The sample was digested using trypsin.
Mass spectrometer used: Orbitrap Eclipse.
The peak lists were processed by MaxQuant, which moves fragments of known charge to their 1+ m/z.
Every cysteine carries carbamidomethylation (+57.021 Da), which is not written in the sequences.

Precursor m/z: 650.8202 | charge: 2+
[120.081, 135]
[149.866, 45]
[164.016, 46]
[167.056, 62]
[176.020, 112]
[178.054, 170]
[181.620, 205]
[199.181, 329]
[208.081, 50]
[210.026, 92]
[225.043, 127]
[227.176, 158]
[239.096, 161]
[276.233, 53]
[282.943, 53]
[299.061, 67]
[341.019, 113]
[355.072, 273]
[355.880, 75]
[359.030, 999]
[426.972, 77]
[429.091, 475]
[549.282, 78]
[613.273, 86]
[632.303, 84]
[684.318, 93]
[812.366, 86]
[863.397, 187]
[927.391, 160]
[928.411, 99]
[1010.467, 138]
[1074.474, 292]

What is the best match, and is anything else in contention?
LLFDQAYQM(ox)R
Confidence: confident, 99%

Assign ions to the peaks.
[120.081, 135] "imm. F"
[149.866, 45] "unassigned"
[164.016, 46] "unassigned"
[167.056, 62] "unassigned"
[176.020, 112] "unassigned"
[178.054, 170] "unassigned"
[181.620, 205] "unassigned"
[199.181, 329] "a2"
[208.081, 50] "unassigned"
[210.026, 92] "unassigned"
[225.043, 127] "unassigned"
[227.176, 158] "b2"
[239.096, 161] "unassigned"
[276.233, 53] "unassigned"
[282.943, 53] "unassigned"
[299.061, 67] "unassigned"
[341.019, 113] "unassigned"
[355.072, 273] "unassigned"
[355.880, 75] "unassigned"
[359.030, 999] "unassigned"
[426.972, 77] "unassigned"
[429.091, 475] "unassigned"
[549.282, 78] "y4-CH4SO"
[613.273, 86] "y4"
[632.303, 84] "unassigned"
[684.318, 93] "y5"
[812.366, 86] "y6"
[863.397, 187] "y7-CH4SO"
[927.391, 160] "y7"
[928.411, 99] "unassigned"
[1010.467, 138] "y8-CH4SO"
[1074.474, 292] "y8"

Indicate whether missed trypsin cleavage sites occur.
None.

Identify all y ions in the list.
y4, y5, y6, y7 and y8.